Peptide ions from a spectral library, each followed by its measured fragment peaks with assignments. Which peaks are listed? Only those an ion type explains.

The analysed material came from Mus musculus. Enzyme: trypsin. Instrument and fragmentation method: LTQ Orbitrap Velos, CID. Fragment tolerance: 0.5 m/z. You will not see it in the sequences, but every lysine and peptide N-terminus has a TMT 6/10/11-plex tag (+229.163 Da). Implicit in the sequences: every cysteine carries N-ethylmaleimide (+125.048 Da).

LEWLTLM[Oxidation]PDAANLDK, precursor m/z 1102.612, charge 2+
376.38	81	y1
472.30	38	b2
658.33	37	b3
860.46	85	y6
872.53	43	b5
985.49	83	b6
1132.54	100	b7
1219.53	52	y9
1220.50	48	y9 iso1
1344.55	33	b9
How sure: 0.99